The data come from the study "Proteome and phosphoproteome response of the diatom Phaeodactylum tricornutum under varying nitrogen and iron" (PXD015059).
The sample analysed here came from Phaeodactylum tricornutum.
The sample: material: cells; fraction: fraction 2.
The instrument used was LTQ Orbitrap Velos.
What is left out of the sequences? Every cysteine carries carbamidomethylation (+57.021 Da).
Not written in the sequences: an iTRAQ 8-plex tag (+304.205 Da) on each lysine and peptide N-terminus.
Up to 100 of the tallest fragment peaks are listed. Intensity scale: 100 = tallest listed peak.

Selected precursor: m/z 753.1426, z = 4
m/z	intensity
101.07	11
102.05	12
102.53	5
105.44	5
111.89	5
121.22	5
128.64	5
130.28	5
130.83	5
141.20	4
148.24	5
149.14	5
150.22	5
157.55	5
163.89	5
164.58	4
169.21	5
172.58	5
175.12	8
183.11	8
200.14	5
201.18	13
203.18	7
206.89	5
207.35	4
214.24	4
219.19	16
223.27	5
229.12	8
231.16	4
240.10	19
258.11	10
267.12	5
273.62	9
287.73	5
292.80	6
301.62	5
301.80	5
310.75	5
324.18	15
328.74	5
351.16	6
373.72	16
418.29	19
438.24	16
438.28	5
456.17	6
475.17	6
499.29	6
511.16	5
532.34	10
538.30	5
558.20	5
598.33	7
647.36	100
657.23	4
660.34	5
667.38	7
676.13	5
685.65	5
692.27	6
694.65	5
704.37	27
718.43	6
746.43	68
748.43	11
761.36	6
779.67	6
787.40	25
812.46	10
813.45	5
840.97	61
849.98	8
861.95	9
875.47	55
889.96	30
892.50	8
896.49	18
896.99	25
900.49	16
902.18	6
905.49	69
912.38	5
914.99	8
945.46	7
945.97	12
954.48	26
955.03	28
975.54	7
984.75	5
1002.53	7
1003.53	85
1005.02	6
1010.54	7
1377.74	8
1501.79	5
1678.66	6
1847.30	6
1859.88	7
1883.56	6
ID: LNDVEQVEGGAYKLTGNT[Phospho]GSLR (confidence 0.50); LNDVEQVEGGAYKLTGNTGS[Phospho]LR (confidence 0.45)
Assignments, taking the likeliest candidate:
m/z 175.12: y1
m/z 889.96: y14^2+
m/z 954.48: y15^2+
m/z 418.29: b1
m/z 532.34: b2
m/z 647.36: b3
m/z 746.43: b4
m/z 875.47: b5
m/z 1003.53: b6
m/z 787.40: y8-H3PO4
m/z 900.49: y9-H3PO4
m/z 748.43: y11-H3PO4^2+
m/z 812.46: y13-H3PO4^2+
m/z 840.97: y14-H3PO4^2+
m/z 905.49: y15-H3PO4^2+
m/z 945.97: y15-NH3^2+
m/z 955.03: y16-H3PO4^2+
m/z 718.43: a4
m/z 975.54: a6
m/z 229.12: int(VE)
m/z 240.10: int(EQ-H2O)
m/z 258.11: int(EQ)
m/z 101.07: immonium Q
m/z 102.05: immonium E